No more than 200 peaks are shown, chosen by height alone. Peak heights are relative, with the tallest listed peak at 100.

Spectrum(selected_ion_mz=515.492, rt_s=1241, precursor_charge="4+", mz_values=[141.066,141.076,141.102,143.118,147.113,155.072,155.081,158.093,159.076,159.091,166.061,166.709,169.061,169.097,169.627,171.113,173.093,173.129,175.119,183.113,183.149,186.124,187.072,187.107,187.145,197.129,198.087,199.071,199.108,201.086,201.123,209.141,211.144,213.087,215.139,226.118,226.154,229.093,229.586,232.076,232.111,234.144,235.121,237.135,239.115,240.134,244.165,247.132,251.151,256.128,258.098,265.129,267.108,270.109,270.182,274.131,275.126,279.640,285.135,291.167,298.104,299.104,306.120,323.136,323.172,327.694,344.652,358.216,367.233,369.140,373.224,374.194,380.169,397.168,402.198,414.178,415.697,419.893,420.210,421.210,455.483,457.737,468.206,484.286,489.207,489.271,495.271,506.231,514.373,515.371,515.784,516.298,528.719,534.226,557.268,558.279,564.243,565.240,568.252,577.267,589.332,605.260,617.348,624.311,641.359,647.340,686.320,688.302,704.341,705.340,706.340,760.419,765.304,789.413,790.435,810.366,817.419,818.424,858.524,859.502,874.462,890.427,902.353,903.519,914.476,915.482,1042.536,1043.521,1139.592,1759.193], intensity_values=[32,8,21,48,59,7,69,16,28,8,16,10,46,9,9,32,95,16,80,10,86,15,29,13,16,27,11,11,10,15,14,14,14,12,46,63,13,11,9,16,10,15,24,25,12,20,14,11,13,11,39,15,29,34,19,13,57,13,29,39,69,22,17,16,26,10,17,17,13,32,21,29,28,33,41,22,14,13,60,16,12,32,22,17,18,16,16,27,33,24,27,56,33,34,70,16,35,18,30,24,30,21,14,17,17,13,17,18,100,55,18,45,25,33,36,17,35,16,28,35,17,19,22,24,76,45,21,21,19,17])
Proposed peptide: EGEAC[Carbamidomethyl]VHHPGAPIFHEGSK
Probability: 0.99
Also possible: none
Modifications: carbamidomethylation on C5
Calculated monoisotopic mass: 2057.9378 Da
Explained intensity: 40%
Source protein: Cysteine and histidine-rich domain-containing protein (MMYC01_202853, A0A175W909)
Organism: Madurella mycetomatis
Observed mass: 2057.939 Da
Order not shown by the fragments: E1-G2, E3-A4, C5-H8, G10-A11
What each peak is:
m/z 704.341: y6+
m/z 914.476: y8+
m/z 557.268: y5+
m/z 298.104: b3-H2O+
m/z 226.118: int PGA
m/z 420.210: y4+
m/z 147.113: y1+
m/z 705.340: y6+ isotope
m/z 169.061: b2-H2O+
m/z 915.482: y8+ isotope
m/z 402.198: y4-H2O+
m/z 291.167: y3+
m/z 817.419: y7+
m/z 564.243: b11-H2O++
m/z 534.226: int C[Carbamidomethyl]VHH
m/z 397.168: int C[Carbamidomethyl]VH
m/z 528.719: b10-H2O++
m/z 369.140: b4-H2O+
m/z 457.737: y8++
m/z 187.072: b2+
m/z 374.194: int VHH
m/z 159.076: a2+
m/z 323.172: int PGAP
m/z 765.304: b7-H2O+
m/z 299.104: b3-H2O+ isotope
m/z 468.206: int AC[Carbamidomethyl]VH
m/z 902.353: b8-H2O+
m/z 414.178: int FHE
m/z 1042.536: y10+
m/z 1139.592: y11+
m/z 706.340: y6+ 2nd isotope
m/z 686.320: y6-H2O+
m/z 624.311: int PIFHE
m/z 358.216: int PIF
m/z 818.424: y7+ isotope
m/z 421.210: y4+ isotope
m/z 558.279: y15+++
m/z 495.271: int PIFH
m/z 234.144: y2+

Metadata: The sample comes from Madurella mycetomatis. Recorded for this sample: strain: MM55; material: mycelia; treatment: iron limitation; time: 7 days; medium: iron-deplete yeast nitrogen base with glucose and glutamine, pH 6.5; extract: SDS lysate, FASP tryptic digest. Enzymatic digestion was performed using trypsin. For these measurements the instrument was Q Exactive and fragmentation was done by HCD.